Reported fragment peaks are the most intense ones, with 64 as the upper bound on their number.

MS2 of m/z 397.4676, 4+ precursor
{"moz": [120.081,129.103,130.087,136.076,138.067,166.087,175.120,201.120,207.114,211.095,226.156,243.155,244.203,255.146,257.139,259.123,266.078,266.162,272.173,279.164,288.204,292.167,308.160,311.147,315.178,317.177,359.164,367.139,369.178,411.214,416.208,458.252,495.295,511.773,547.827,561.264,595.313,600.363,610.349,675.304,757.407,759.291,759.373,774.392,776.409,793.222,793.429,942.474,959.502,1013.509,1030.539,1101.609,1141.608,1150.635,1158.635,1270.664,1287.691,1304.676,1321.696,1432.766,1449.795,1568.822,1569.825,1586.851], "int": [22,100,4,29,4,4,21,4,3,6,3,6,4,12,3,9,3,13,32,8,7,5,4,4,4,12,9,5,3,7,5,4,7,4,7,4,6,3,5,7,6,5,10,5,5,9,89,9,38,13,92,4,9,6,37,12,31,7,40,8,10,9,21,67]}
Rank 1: HKYKAKRNCWPR [99%]
Theoretical neutral mass: 1585.8412 Da; Precursor error: +0.0 ppm; Share of listed intensity explained: 51%; Bonds covered: 11 of 11; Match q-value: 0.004; From protein: Large ribosomal subunit protein uL2 (RPL8, P62917)
Peak identities:
175.120	y1 +R
272.173	y2 +P
458.252	y3 +W
561.264	y4 +C
675.304	y5 +N
416.208	y6(2+) +R
959.502	y7 +K
1030.539	y8 +A
1158.635	y9 +K
1321.696	y10 +Y
1449.795	y11 +K
266.162	b2 +HK
279.164	b4(2+) +YK
255.146	y2-NH3
942.474	y7-NH3
1013.509	y8-NH3
1141.608	y9-NH3
1304.676	y10-NH3
1432.766	y11-NH3
411.214	b3-H2O
610.349	b5-H2O
1586.851	prec
292.167	int(KY)
136.076	imm Y

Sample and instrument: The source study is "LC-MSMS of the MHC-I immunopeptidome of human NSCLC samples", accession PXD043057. The sample was obtained from Homo sapiens. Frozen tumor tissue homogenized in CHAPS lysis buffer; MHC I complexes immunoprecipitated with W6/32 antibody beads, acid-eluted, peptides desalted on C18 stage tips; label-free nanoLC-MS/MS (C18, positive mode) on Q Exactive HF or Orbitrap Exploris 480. Conditions of this sample: material: lung tumor tissue; clinical group: non-small cell lung carcinoma; extract: MHC class I immunoprecipitation (W6/32), eluted peptides. These peptides were analyzed without prior protease digestion.